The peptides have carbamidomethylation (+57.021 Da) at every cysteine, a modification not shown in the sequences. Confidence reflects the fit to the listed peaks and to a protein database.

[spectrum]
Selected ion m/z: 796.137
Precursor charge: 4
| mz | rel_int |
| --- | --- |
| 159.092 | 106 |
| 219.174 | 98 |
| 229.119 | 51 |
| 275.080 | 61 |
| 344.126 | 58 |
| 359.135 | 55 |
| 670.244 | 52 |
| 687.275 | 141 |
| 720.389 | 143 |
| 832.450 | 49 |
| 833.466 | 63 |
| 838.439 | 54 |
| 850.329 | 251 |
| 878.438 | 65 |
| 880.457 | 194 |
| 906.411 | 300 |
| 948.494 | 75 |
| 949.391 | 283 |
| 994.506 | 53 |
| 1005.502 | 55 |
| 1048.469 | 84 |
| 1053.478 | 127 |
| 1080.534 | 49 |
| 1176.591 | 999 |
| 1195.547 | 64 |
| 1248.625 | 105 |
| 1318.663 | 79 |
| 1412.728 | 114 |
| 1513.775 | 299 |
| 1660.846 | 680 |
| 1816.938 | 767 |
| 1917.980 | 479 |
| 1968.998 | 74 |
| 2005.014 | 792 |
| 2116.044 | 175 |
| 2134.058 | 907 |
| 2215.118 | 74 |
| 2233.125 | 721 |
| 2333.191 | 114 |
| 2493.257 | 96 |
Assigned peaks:
immonium W: 159.092
int VE: 229.119
b3: 359.135
b7: 687.275
b8: 850.329
y17^2: 880.457
b9: 949.391
y20-17^2: 994.506
b10: 1048.469
y14: 1412.728
y15: 1513.775
y16: 1660.846
y18: 1816.938
y19: 1917.980
y20: 2005.014
y21-18: 2116.044
y21: 2134.058
y22-18: 2215.118
y22: 2233.125
Interpretation: WGDAGAEYVVESTGVFTTMEK(+14.02)AGAHLQGGAK
Posterior probability: 30%
Other candidates: WGDAGAEYVVESTGVFTTME(+14.02)KAGAHLQGGAK - 5%
These differ only in where the modification sits.

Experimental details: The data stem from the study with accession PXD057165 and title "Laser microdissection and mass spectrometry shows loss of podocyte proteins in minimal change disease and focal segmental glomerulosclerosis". Biological source: Homo sapiens. Experimental condition: material: kidney glomeruli (laser-microdissected, FFPE biopsy); clinical group: membranous nephropathy. Peptides were produced with trypsin as the protease. Which instrument? Q Exactive.